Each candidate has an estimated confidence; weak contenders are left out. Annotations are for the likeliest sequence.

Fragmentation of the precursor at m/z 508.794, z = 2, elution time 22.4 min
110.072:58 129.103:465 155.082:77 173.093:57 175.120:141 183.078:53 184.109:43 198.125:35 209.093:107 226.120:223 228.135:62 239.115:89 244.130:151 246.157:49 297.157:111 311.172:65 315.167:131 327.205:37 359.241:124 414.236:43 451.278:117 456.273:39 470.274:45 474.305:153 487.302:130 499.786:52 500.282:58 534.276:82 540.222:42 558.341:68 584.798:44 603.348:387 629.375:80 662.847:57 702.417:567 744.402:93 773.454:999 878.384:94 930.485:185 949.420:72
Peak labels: 175.120 y1+ +R; 474.305 y4+ +SLV; 603.348 y5+ +E; 702.417 y6+ +V; 773.454 y7+ +A; 451.278 y8++ +K; 244.130 b2+ +DK; 315.167 b3+ +A; 414.236 b4+ +V; 226.120 b2-H2O+; 297.157 b3-H2O+; 499.786 precursor-H2O++; 500.282 precursor-NH3++
Potential peptides:
#1 DKAVESLVR: 99%
Modifications: none | Theoretical neutral mass: 1015.5662 Da | Cleavages seen: 6 of 8 | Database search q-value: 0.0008 | Protein match: Chaperonin GroEL (groEL, Q72AL6) | Residues: 121-129 | Protein's organism: Nitratidesulfovibrio vulgaris | Observed mass: 1015.573 Da | Peptide ends: one end was not made by the enzyme | Order not fixed by the main ion series: S6-V8

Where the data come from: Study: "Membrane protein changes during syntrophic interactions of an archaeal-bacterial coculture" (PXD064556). The study's record names Nitratidesulfovibrio vulgaris str. Hildenborough and Methanococcus maripaludis S2. Recorded for this sample: material: whole cells; medium: CCMA medium, anaerobic, 37 °C; time: stationary phase. Proteins were subjected to digestion with trypsin. Precursors were fragmented using HCD; instrument: Orbitrap Exploris 480.